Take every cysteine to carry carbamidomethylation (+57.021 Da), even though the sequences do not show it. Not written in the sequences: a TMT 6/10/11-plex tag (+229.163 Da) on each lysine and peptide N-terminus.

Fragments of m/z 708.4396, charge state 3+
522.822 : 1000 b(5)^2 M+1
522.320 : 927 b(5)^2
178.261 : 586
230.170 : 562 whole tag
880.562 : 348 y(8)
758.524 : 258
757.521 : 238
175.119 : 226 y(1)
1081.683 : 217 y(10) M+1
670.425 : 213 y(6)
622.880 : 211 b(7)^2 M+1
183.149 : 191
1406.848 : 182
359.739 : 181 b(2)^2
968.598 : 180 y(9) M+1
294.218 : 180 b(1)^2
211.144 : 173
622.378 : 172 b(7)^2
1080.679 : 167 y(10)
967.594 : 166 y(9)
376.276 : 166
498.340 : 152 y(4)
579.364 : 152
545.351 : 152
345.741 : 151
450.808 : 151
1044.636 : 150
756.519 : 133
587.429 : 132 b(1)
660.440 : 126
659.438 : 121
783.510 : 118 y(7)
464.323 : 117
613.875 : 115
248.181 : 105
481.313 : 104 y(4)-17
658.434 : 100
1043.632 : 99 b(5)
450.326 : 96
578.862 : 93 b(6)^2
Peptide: KMPLDLSPLATPIIR [0.99]
Elemental formula: C92[13C]8H173N21[15N]2O24S
Calculated monoisotopic mass: 2122.2954 Da
Precursor error: +0.8 ppm
Explained intensity: 61%
Cleavages seen: 9 of 14
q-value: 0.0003
Organism: Cricetulus griseus

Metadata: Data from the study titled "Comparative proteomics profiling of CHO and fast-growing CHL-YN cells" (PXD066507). Origin (species): Cricetulus griseus. Digestion enzyme: trypsin. The fragmentation method was HCD, and the measurements were made on Orbitrap Fusion Lumos.